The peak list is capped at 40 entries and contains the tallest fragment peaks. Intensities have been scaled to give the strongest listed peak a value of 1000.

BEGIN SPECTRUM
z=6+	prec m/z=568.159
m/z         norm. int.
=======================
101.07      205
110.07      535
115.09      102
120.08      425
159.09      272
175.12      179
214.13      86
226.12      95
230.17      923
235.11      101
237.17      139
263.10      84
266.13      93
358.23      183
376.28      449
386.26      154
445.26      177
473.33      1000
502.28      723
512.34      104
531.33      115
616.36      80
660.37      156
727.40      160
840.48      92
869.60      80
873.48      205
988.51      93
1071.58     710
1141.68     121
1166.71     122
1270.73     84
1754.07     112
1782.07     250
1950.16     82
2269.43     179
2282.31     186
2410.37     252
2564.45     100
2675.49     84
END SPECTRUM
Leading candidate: (+229.16)-QSGPQWK(+229.16)GPK(+229.16)PAFGQQHQQQPK(+229.16)
Estimated confidence: secure, 99%
Formula: C143[13C]16H247N39[15N]4O39
Calculated mass: 3402.9085 Da
Cleavages seen: 12 of 21
Organism: Homo sapiens
Precursor neutral mass: 3402.910 Da
Peaks accounted for:
376.28	y1
473.33	y2
237.17	y2^2+
358.23	b1
445.26	b2
502.28	b3
727.40	b5
1270.73	b7
1782.07	b10
1950.16	b12
2282.31	b15
2410.37	b16
2675.49	b18
840.48	y5-NH3
1754.07	a10
226.12	PQ internal
266.13	QH internal
512.34	K(+229.16)GP internal
869.60	K(+229.16)GPK(+229.16) internal
101.07	immonium Q
110.07	immonium H
120.08	immonium F
159.09	immonium W
230.17	intact tag

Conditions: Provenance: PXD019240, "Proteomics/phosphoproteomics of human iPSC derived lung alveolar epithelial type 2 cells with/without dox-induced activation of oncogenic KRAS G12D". The sample was taken from Homo sapiens. Experimental condition: strain: iPSC line with NKX2-1 GFP and SFTPC tdTomato reporters; material: iPSC-derived alveolar epithelial type 2 cells; genotype: doxycycline-inducible KRAS G12D in AAVS1; extract: whole proteome; tmt mix: doxycycline vs vehicle. The enzyme used for digestion was trypsin. Spectrometer: Q Exactive HF-X. Where isotope peaks gave a fragment's charge, it was converted to its singly charged m/z.